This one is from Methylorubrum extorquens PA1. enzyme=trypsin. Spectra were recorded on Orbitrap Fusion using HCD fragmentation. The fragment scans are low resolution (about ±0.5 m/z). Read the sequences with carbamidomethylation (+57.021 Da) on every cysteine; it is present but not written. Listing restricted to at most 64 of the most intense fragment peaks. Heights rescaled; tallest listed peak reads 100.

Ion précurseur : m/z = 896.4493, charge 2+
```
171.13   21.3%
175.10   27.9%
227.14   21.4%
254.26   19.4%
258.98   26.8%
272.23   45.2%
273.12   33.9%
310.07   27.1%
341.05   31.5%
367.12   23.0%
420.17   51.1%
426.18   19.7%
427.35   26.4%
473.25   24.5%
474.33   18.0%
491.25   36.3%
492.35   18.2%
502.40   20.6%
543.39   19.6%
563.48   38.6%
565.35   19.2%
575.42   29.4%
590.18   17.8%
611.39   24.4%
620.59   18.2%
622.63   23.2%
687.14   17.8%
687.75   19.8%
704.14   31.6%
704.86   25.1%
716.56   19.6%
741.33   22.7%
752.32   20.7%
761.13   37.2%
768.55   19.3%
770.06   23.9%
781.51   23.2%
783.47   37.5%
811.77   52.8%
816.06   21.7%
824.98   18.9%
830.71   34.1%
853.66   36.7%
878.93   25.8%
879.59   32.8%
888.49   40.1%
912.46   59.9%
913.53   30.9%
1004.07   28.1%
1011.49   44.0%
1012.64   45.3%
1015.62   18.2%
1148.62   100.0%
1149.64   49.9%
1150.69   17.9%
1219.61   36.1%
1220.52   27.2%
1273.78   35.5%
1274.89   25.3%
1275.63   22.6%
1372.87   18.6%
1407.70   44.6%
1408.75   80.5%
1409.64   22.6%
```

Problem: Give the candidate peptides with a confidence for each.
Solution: GITISTAHVEYETTNR (prob. 99%)

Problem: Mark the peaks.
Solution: b(2) = 171.13, y(1) = 175.10, b(3)-18 = 254.26, b(3) = 272.23, y(4)-18 = 473.25, y(4) = 491.25, y(13)^2 = 761.13, b(8) = 781.51, y(6) = 783.47, y(14)^2 = 811.77, y(7) = 912.46, y(7) iso1 = 913.53, y(8) = 1011.49, y(9) = 1148.62, y(9) iso1 = 1149.64, y(10) = 1219.61, y(10) iso1 = 1220.52, y(12) = 1407.70